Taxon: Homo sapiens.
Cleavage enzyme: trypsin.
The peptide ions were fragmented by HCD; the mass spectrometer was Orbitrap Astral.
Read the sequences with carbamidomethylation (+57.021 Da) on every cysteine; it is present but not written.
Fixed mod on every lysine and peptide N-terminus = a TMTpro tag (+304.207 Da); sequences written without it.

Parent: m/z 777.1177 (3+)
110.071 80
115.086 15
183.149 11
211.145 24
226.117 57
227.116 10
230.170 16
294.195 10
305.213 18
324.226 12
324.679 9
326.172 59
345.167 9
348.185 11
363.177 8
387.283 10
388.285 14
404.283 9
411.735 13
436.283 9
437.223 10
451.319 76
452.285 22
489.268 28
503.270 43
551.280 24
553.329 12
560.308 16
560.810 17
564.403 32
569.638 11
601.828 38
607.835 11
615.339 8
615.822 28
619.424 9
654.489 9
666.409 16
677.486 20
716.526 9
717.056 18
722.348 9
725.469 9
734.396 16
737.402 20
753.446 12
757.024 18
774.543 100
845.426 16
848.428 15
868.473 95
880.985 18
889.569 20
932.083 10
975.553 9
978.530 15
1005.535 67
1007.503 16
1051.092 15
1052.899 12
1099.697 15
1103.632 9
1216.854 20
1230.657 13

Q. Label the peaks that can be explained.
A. y1 = 451.319 | y2 = 564.403 | y3 = 677.486 | y4 = 774.543 | y5 = 889.569 | y7 = 1099.697 | b1 = 452.285 | b2 = 553.329 | b3 = 666.409 | b4 = 753.446 | b5 = 868.473 | b6 = 1005.535 | b6^2 = 503.270 | b8 = 1230.657 | b8^2 = 615.822 | y5-18^2 = 436.283 | internal PI-28 = 183.149 | internal PI = 211.145 | internal PQ = 226.117 | internal PLL = 324.226 | internal PID = 326.172 | internal HPQ = 363.177 | internal PQPID = 551.280 | H immonium = 110.071 | intact tag = 305.213

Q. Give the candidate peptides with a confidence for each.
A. FTISDHPQPIDPLLK
Certainty: secure, 99%

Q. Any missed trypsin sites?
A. There are none.

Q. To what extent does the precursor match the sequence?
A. Calculated m/z 777.1186 implies an error of -1.1 ppm.

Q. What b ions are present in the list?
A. b1, b2, b3, b4, b5, b6 and b8.